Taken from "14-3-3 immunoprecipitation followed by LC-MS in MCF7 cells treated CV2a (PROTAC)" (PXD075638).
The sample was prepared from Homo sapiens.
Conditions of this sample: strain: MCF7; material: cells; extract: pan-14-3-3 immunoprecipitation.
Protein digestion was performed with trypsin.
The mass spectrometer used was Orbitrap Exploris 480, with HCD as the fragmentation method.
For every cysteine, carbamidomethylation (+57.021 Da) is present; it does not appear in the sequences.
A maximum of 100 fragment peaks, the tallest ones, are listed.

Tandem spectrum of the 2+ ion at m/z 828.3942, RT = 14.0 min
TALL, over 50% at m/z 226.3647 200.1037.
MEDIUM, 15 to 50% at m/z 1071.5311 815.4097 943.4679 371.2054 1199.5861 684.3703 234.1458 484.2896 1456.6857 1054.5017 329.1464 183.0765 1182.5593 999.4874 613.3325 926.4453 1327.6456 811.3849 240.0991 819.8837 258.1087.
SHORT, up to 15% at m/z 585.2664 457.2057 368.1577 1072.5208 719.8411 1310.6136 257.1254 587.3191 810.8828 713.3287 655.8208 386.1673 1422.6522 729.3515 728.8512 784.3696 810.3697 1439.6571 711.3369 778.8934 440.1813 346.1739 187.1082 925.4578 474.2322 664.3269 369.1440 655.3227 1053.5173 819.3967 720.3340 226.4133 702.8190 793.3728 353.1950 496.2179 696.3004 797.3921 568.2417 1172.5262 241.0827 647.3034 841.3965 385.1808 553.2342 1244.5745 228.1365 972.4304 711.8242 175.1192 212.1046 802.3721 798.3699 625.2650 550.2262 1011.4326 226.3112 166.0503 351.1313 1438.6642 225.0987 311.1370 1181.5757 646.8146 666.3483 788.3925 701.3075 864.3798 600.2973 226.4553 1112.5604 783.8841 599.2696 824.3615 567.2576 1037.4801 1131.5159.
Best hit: AQEQQQQMAELHSK
Conf.: 0.99
PTMs: none
Calculated monoisotopic mass: 1654.7733 Da
Mass error: +0.3 ppm
Bond coverage: 11 of 13
Protein: Ribosome-binding protein 1 (RRBP1, Q9P2E9)
Protein positions: 908-921
Protein's organism: Homo sapiens
Measured neutral mass: 1654.774 Da
Matched peaks: y2 = 234.15 | y3 = 371.21 | y4 = 484.29 | y5 = 613.33 | y6 = 684.37 | y7 = 815.41 | y8 = 943.47 | y9 = 1071.53 | y10 = 1199.59 | y10(2+) = 600.30 | y11 = 1327.65 | y11(2+) = 664.33 | y12 = 1456.69 | y12(2+) = 728.85 | b2 = 200.10 | b3 = 329.15 | b4 = 457.21 | b5 = 585.27 | b6 = 713.33 | b8 = 972.43 | b12 = 1422.65 | b12(2+) = 711.82 | y3-18 = 353.20 | y7-18 = 797.39 | y8-18 = 925.46 | y8-17 = 926.45 | y9-18 = 1053.52 | y9-17 = 1054.50 | y10-18 = 1181.58 | y10-17 = 1182.56 | y11-17 = 1310.61 | y11-18(2+) = 655.32 | y11-17(2+) = 655.82 | y12-17 = 1439.66 | y12-18(2+) = 719.84 | y12-17(2+) = 720.33 | y13-17(2+) = 784.37 | b2-17 = 183.08 | b3-18 = 311.14 | b4-17 = 440.18 | b5-18 = 567.26 | b5-17 = 568.24 | b6-17 = 696.30 | b7-17 = 824.36 | b12-18(2+) = 702.82 | parent-18(2+) = 819.40 | parent-17(2+) = 819.88 | internal HS = 225.10 | internal QE-18 = 240.10 | internal QQ = 257.13 | internal QE = 258.11 | internal QEQ-18 = 368.16 | internal QEQ = 386.17 | y12(2+) 13C = 729.35